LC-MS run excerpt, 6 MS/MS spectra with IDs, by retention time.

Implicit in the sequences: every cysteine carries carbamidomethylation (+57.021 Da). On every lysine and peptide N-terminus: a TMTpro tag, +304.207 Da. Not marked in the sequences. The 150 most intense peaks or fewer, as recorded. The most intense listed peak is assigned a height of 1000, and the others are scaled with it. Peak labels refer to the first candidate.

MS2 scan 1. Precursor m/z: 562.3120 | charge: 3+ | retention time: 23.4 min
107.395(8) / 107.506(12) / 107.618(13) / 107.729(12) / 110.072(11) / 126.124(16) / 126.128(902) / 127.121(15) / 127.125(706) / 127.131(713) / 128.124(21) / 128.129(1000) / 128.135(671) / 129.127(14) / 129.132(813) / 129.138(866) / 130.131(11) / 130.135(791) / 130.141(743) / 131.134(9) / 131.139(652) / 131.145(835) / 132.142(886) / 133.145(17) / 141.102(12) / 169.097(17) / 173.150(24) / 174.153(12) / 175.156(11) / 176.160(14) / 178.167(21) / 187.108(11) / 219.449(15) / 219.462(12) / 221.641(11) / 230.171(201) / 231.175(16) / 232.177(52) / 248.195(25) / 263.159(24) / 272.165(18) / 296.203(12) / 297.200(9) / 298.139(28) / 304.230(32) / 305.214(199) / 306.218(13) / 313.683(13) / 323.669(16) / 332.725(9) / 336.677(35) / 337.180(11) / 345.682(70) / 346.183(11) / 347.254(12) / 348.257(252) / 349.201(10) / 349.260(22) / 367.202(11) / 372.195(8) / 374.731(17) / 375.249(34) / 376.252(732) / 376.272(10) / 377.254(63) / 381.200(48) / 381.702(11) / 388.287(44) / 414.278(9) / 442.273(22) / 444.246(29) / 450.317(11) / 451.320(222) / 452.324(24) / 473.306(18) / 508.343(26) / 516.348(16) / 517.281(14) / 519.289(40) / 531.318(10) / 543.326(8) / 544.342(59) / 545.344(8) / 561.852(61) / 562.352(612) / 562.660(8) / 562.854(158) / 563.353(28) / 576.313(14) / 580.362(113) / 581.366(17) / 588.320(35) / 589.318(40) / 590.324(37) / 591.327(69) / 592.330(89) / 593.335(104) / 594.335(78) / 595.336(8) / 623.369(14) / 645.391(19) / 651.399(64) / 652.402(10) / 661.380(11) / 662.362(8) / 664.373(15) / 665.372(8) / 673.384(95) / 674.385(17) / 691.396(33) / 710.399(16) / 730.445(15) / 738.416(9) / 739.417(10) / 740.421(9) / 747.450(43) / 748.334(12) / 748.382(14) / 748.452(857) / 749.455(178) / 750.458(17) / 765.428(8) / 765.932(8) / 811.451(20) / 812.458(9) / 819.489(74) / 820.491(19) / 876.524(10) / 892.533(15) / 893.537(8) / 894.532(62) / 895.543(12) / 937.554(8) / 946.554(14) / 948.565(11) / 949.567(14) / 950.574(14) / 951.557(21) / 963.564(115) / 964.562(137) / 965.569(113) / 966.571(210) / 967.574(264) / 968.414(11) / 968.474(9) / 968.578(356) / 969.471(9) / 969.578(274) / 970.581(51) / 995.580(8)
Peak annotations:
y1: 451.320
y2: 508.343
y3: 623.369
y4: 710.399
y5: 811.451
y7: 995.580
b1: 442.273
b1^2: 221.641
b2: 543.326
b2^2: 272.165
b3^2: 345.682
b4^2: 381.200
b2-18^2: 263.159
b3-18^2: 336.677
b4-18^2: 372.195
a1: 414.278
a3: 662.362
Imm-H: 110.072
tag ion: 305.214
reporter ion: 126.124
reporter ion: 126.128
reporter ion: 127.121
reporter ion: 127.125
reporter ion: 127.131
reporter ion: 128.124
reporter ion: 128.129
reporter ion: 128.135
reporter ion: 129.127
reporter ion: 129.132
reporter ion: 129.138
reporter ion: 130.131
reporter ion: 130.135
reporter ion: 130.141
reporter ion: 131.134
reporter ion: 131.139
reporter ion: 131.145
reporter ion: 132.142
reporter ion: 133.145
tag ion M+1: 306.218
b3-18^2 M+1: 337.180
b3^2 M+1: 346.183
b4^2 M+1: 381.702
y1 M+1: 452.324
y5 M+1: 812.458
Putative peptide: HTM(ox)ALTSDGK (good, 90%)

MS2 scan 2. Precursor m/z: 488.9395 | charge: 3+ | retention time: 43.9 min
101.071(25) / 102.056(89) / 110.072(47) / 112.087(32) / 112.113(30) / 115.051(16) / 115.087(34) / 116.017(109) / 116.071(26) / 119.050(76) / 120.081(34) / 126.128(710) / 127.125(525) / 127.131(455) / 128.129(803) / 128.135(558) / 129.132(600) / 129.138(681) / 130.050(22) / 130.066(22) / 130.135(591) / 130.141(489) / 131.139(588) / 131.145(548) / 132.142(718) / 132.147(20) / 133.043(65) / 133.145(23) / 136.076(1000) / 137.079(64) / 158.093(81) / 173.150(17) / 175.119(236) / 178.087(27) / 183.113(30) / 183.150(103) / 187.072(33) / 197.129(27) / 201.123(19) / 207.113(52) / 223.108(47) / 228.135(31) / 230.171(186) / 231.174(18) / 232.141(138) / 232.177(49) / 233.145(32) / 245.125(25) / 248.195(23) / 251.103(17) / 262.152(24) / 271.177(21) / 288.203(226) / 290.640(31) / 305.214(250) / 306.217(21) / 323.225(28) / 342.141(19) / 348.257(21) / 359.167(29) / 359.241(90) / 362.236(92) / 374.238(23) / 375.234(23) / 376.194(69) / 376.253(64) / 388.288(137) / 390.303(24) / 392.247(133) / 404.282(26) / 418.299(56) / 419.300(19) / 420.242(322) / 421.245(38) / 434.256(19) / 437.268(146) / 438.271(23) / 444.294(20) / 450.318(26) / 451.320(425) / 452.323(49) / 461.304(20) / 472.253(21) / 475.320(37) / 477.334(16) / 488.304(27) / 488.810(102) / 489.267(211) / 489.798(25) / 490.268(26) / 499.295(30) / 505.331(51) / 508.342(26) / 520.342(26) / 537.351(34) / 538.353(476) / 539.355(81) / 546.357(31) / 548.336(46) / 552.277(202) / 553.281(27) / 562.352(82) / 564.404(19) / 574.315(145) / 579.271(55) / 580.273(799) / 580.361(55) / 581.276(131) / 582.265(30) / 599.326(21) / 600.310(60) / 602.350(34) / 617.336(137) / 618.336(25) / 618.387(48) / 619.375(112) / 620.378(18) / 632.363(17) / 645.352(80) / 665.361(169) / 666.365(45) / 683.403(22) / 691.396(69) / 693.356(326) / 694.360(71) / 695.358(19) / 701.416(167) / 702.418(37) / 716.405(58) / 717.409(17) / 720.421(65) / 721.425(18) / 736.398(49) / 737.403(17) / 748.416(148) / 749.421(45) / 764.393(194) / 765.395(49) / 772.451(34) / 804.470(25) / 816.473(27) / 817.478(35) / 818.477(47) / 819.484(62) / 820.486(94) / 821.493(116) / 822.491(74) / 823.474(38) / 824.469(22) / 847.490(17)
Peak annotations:
y1: 451.320
y2: 538.353
y3: 701.416
y4: 772.451
b1: 420.242
b2: 580.273
b3: 693.356
b4: 764.393
y2-18: 520.342
y3-18: 683.403
a1: 392.247
a2: 552.277
a3: 665.361
a4: 736.398
internal YS-28: 223.108
internal YS: 251.103
Imm-C(cam): 133.043
Imm-Y: 136.076
tag ion: 305.214
reporter ion: 126.128
reporter ion: 127.125
reporter ion: 127.131
reporter ion: 128.129
reporter ion: 128.135
reporter ion: 129.132
reporter ion: 129.138
reporter ion: 130.135
reporter ion: 130.141
reporter ion: 131.139
reporter ion: 131.145
reporter ion: 132.142
reporter ion: 132.147
reporter ion: 133.145
Imm-Y M+1: 137.079
tag ion M+1: 306.217
b1 M+1: 421.245
y1 M+1: 452.323
y2 M+1: 539.355
a2 M+1: 553.281
b2 M+1: 581.276
a3 M+1: 666.365
b3 M+1: 694.360
b3 M+2: 695.358
y3 M+1: 702.418
a4 M+1: 737.403
b4 M+1: 765.395
Putative peptide: DCLAYSK (firm, 99%)

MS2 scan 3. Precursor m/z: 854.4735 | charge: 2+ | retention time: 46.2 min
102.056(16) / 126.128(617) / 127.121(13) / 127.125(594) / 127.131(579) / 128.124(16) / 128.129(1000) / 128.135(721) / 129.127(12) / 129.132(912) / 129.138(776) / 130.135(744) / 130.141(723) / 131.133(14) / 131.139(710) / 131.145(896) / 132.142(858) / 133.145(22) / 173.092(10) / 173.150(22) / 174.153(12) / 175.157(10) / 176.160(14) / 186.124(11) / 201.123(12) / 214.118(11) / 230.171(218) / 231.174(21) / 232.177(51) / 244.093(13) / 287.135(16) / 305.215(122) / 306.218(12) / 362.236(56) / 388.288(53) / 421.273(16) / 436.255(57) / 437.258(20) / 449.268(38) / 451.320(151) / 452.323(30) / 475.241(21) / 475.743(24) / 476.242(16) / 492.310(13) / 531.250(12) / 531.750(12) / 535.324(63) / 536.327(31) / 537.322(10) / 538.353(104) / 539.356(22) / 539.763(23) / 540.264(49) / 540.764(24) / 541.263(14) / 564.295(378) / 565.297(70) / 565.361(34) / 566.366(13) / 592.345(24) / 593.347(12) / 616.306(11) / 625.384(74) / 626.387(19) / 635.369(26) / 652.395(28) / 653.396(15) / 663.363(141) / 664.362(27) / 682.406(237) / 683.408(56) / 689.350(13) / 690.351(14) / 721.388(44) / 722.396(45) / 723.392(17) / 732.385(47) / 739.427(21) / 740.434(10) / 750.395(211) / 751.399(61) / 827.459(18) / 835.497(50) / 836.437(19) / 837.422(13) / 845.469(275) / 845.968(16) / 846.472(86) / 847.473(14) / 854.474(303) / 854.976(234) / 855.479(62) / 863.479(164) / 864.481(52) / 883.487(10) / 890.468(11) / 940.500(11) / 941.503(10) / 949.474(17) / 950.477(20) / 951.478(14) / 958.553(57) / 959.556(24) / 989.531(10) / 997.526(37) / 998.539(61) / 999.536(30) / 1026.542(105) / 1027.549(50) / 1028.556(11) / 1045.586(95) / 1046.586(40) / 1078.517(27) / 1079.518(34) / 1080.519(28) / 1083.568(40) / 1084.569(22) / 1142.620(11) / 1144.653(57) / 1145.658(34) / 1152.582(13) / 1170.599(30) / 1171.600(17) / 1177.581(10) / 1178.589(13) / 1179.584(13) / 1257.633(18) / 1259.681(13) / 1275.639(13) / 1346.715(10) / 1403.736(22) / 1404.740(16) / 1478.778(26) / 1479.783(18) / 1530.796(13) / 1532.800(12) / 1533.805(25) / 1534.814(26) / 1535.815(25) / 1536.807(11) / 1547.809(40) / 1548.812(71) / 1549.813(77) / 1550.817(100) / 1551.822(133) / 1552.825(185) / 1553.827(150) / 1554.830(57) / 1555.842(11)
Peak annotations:
y1: 451.320
y2: 538.353
y3: 625.384
y4: 682.406
y5: 845.469
y6: 958.553
y7: 1045.586
y8: 1144.653
y9: 1259.681
y10: 1346.715
b1: 362.236
b2: 449.268
b3: 564.295
b4: 663.363
b5: 750.395
b6: 863.479
b7: 1026.542
b8: 1083.568
b9: 1170.599
b10: 1257.633
y5-18: 827.459
b5-18: 732.385
b9-18: 1152.582
a2: 421.273
a4: 635.369
a5: 722.396
prec^2: 854.474
internal SL: 201.123
tag ion: 305.215
reporter ion: 126.128
reporter ion: 127.121
reporter ion: 127.125
reporter ion: 127.131
reporter ion: 128.124
reporter ion: 128.129
reporter ion: 128.135
reporter ion: 129.127
reporter ion: 129.132
reporter ion: 129.138
reporter ion: 130.135
reporter ion: 130.141
reporter ion: 131.133
reporter ion: 131.139
reporter ion: 131.145
reporter ion: 132.142
reporter ion: 133.145
tag ion M+1: 306.218
y1 M+1: 452.323
y2 M+1: 539.356
b3 M+1: 565.297
y3 M+1: 626.387
b4 M+1: 664.362
y4 M+1: 683.408
a5 M+1: 723.392
b5 M+1: 751.399
y5 M+1: 846.472
y5 M+2: 847.473
prec^2 M+1: 854.976
prec^2 M+2: 855.479
b6 M+1: 864.481
y6 M+1: 959.556
b7 M+1: 1027.549
b7 M+2: 1028.556
y7 M+1: 1046.586
b8 M+1: 1084.569
y8 M+1: 1145.658
b9 M+1: 1171.600
Putative peptide: GSDVSLYGSSK (firm, 99%)

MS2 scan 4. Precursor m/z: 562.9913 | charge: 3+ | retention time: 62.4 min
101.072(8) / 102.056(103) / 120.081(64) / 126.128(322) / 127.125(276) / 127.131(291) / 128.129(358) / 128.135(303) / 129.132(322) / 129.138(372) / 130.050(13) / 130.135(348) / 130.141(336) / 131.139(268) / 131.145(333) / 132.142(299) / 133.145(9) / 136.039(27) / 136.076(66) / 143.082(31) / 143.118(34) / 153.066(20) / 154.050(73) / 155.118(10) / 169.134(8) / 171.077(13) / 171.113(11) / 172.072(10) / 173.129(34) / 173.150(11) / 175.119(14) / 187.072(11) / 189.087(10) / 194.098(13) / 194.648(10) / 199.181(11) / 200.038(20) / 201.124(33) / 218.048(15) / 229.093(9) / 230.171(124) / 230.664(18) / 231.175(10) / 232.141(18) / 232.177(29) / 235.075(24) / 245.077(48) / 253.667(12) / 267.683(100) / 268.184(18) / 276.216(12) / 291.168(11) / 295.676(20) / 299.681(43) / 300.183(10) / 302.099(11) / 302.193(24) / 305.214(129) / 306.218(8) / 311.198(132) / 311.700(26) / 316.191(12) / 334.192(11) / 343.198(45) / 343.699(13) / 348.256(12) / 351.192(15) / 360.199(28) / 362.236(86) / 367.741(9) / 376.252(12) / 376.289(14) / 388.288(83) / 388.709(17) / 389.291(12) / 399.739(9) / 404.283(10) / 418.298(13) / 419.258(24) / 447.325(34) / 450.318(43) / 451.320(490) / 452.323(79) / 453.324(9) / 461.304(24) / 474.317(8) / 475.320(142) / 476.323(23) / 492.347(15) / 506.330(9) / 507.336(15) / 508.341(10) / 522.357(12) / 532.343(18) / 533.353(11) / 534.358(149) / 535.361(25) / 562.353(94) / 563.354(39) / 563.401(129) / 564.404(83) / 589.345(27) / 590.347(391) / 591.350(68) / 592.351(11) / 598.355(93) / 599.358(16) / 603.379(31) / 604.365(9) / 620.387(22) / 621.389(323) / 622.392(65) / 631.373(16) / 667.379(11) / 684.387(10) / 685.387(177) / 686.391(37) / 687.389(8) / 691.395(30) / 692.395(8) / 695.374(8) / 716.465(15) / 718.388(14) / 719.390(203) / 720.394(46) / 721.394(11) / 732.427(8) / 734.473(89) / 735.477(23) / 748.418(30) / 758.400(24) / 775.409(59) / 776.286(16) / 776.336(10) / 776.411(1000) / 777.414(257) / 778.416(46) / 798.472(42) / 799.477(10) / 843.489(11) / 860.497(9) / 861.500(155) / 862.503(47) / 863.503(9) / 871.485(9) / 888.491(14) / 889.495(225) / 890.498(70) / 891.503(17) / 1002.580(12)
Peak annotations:
y1: 451.320
y2: 598.355
y2^2: 299.681
y3: 685.387
y3^2: 343.198
y4: 798.472
y4^2: 399.739
b1: 362.236
b2: 475.320
b3: 590.347
b4: 719.390
b5: 776.411
b6: 889.495
b7: 1002.580
y2-64: 534.358
y2-64^2: 267.683
y2-17^2: 291.168
y3-64: 621.389
y3-18: 667.379
y3-64^2: 311.198
y3-18^2: 334.192
y4-64: 734.473
y4-64^2: 367.741
b5-18: 758.400
b6-18: 871.485
a2: 447.325
a4: 691.395
a5: 748.418
a6: 861.500
internal GI-28: 143.118
internal GI: 171.113
internal LS-28: 173.129
internal EG: 187.072
internal LS: 201.124
internal SM(ox): 235.075
internal DE: 245.077
internal DEG: 302.099
Imm-E: 102.056
tag ion: 305.214
reporter ion: 126.128
reporter ion: 127.125
reporter ion: 127.131
reporter ion: 128.129
reporter ion: 128.135
reporter ion: 129.132
reporter ion: 129.138
reporter ion: 130.135
reporter ion: 130.141
reporter ion: 131.139
reporter ion: 131.145
reporter ion: 132.142
reporter ion: 133.145
y2-64^2 M+1: 268.184
y2^2 M+1: 300.183
tag ion M+1: 306.218
y3-64^2 M+1: 311.700
y3^2 M+1: 343.699
y1 M+1: 452.323
y1 M+2: 453.324
b2 M+1: 476.323
y2-64 M+1: 535.361
b3 M+1: 591.350
b3 M+2: 592.351
y2 M+1: 599.358
y3-64 M+1: 622.392
y3 M+1: 686.391
y3 M+2: 687.389
a4 M+1: 692.395
b4 M+1: 720.394
b4 M+2: 721.394
y4-64 M+1: 735.477
b5 M+1: 777.414
b5 M+2: 778.416
y4 M+1: 799.477
a6 M+1: 862.503
a6 M+2: 863.503
b6 M+1: 890.498
b6 M+2: 891.503
Putative peptide: GLDEGILSM(ox)K (firm, 99%)

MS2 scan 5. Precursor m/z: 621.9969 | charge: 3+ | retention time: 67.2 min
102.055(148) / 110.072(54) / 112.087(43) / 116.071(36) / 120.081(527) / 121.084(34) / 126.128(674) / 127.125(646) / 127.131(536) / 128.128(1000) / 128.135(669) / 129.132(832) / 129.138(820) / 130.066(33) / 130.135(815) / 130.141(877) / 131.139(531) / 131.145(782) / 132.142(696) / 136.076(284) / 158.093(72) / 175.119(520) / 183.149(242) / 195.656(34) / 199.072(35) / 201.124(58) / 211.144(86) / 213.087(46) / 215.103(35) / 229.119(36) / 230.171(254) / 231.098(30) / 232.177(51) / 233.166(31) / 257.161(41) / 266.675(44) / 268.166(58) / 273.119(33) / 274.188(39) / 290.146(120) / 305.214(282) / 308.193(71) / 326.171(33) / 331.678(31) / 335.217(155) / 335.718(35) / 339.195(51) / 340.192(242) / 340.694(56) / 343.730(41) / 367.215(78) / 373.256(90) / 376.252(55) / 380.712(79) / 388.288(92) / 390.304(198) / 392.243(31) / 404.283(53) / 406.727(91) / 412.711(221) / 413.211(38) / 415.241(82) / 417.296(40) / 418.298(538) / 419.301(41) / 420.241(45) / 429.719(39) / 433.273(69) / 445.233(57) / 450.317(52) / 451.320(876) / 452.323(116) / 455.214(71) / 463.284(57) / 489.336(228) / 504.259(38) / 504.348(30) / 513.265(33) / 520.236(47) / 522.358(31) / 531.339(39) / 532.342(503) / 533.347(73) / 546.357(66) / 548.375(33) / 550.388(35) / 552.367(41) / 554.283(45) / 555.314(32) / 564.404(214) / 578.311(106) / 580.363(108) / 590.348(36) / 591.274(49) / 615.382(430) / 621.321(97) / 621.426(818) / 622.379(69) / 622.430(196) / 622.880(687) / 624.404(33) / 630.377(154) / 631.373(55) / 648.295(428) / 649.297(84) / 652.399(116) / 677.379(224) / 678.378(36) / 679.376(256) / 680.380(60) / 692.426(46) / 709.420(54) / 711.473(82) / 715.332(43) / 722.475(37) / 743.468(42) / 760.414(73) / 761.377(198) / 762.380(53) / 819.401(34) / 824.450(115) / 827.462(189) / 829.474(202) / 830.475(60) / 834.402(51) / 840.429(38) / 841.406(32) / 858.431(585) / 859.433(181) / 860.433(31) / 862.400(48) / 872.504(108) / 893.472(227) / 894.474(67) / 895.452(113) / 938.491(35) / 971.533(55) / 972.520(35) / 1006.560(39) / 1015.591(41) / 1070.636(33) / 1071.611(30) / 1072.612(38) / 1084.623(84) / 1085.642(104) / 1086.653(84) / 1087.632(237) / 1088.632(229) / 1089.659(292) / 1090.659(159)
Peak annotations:
y1: 175.119
y2: 290.146
y4: 520.236
y5: 591.274
y6: 648.295
y7: 761.377
y8: 858.431
y8^2: 429.719
b1: 418.298
b2: 532.342
b3: 679.376
b5: 893.472
b6: 1006.560
y1-17: 158.093
y2-17: 273.119
y8-17: 841.406
y13-17^2: 715.332
b3-64: 615.382
b5-64: 829.474
a1: 390.304
a2: 504.348
internal PLG: 268.166
internal DLP: 326.171
Imm-E: 102.055
Imm-R-17: 112.087
tag ion: 305.214
reporter ion: 126.128
reporter ion: 127.125
reporter ion: 127.131
reporter ion: 128.128
reporter ion: 128.135
reporter ion: 129.132
reporter ion: 129.138
reporter ion: 130.135
reporter ion: 130.141
reporter ion: 131.139
reporter ion: 131.145
reporter ion: 132.142
b1 M+1: 419.301
b2 M+1: 533.347
y6 M+1: 649.297
b3 M+1: 680.380
y7 M+1: 762.380
b5-64 M+1: 830.475
y8 M+1: 859.433
y8 M+2: 860.433
b5 M+1: 894.474
Putative peptide: INM(ox)VDLPLGATEDR (firm, 99%)
Probable co-eluting peptide: LAYGDNSEFIK, 3+, precursor 622.35. Ions: y1 451.320, b2 489.336, y2 564.404, b3 652.399, b4 709.420, y3 711.473, b5 824.450, b6 938.491

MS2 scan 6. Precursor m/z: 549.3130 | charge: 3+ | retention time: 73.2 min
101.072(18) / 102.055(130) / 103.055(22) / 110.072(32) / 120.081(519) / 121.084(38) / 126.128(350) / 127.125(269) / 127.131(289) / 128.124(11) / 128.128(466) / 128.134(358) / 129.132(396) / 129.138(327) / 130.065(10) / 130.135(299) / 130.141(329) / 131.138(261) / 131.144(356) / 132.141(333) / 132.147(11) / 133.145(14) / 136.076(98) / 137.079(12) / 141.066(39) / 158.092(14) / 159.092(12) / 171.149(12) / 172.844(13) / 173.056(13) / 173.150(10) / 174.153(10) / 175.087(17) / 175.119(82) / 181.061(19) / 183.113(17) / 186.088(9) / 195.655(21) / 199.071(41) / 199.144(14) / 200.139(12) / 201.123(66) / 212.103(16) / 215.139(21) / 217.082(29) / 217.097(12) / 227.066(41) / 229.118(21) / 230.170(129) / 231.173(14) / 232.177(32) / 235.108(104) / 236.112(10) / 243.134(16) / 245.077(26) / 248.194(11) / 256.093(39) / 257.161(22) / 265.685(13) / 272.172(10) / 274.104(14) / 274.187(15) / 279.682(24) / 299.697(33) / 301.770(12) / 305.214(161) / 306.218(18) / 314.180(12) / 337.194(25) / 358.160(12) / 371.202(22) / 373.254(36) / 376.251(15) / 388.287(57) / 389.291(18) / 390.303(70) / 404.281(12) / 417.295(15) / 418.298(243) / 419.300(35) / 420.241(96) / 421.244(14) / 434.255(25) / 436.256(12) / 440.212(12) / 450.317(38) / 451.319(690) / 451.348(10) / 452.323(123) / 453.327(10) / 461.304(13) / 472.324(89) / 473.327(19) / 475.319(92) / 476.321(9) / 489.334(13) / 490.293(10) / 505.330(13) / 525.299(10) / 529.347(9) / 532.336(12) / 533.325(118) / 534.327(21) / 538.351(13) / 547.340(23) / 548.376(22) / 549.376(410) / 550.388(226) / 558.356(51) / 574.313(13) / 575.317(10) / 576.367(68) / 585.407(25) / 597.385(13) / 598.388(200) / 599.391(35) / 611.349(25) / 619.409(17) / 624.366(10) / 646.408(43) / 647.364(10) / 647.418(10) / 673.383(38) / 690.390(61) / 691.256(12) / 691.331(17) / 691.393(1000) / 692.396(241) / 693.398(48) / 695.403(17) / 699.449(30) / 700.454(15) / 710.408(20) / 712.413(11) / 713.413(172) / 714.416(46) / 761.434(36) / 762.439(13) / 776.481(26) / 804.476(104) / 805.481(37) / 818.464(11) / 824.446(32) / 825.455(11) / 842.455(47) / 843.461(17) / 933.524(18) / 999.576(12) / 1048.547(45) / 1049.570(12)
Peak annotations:
y1: 451.319
y2: 598.388
y2^2: 299.697
y3: 713.413
y4: 842.455
b1: 418.298
b2: 475.319
b3: 576.367
b4: 691.393
b5: 804.476
b6: 933.524
b7: 1048.547
y3-18: 695.403
y4-18: 824.446
b3-18: 558.356
b4-18: 673.383
a1: 390.303
a5: 776.481
internal TD-18: 199.071
internal DI-28: 201.123
internal IE-28: 215.139
internal TD: 217.082
internal ED-18: 227.066
internal DI: 229.118
internal IE: 243.134
internal ED: 245.077
internal GTD-18: 256.093
internal GTD: 274.104
internal DIE: 358.160
Imm-E: 102.055
Imm-F: 120.081
tag ion: 305.214
reporter ion: 126.128
reporter ion: 127.125
reporter ion: 127.131
reporter ion: 128.124
reporter ion: 128.128
reporter ion: 128.134
reporter ion: 129.132
reporter ion: 129.138
reporter ion: 130.135
reporter ion: 130.141
reporter ion: 131.138
reporter ion: 131.144
reporter ion: 132.141
reporter ion: 132.147
reporter ion: 133.145
Imm-F M+1: 121.084
tag ion M+1: 306.218
b1 M+1: 419.300
y1 M+1: 452.323
y1 M+2: 453.327
b2 M+1: 476.321
y2 M+1: 599.391
b4 M+1: 692.396
b4 M+2: 693.398
y3 M+1: 714.416
b5 M+1: 805.481
y4-18 M+1: 825.455
y4 M+1: 843.461
Putative peptide: IGTDIEDFK (firm, 99%)

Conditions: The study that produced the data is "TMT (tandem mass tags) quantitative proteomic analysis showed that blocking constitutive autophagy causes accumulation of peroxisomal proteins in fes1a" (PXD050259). Sample source (organism): Arabidopsis thaliana. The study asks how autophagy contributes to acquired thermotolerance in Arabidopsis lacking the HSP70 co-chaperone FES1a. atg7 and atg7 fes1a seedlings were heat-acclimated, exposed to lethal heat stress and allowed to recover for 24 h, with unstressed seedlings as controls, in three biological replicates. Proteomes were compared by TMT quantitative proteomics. Conditions of this sample: material: seedlings; medium: MS solid medium. The proteins had been digested by trypsin. Mass spectrometer Q Exactive HF, fragmentation HCD.